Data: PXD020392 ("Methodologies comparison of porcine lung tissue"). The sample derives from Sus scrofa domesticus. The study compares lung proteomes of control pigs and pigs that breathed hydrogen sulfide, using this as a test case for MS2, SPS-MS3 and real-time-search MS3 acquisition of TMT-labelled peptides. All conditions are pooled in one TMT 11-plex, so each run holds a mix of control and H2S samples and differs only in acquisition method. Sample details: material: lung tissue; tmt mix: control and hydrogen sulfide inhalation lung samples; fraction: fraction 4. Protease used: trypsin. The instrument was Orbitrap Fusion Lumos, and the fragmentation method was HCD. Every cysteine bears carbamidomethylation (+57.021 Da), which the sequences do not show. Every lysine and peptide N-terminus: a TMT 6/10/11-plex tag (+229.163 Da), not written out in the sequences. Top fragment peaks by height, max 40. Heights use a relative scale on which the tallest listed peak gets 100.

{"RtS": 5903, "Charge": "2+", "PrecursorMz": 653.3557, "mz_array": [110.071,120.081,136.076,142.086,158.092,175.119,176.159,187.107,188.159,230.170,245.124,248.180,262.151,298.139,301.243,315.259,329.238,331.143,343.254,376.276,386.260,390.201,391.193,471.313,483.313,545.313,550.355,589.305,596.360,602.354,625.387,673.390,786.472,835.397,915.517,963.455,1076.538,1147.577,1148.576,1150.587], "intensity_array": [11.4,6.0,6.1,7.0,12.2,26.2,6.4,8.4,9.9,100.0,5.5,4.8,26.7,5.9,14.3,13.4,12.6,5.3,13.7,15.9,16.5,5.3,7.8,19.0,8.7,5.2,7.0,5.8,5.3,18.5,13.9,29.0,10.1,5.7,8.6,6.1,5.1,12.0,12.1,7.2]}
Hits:
  LQMAIEESR (confidence 75%)
  LQMALEESR (confidence 20%)
Peak labels for the first candidate:
y1	175.119
y2	262.151
y3	391.193
y7	835.397
y8	963.455
b1	343.254
b2	471.313
b3	602.354
b4	673.390
b5	786.472
b6	915.517
y1-NH3	158.092
y2-NH3	245.124
a1	315.259
internal-QMA	331.143
cleaved tag	230.170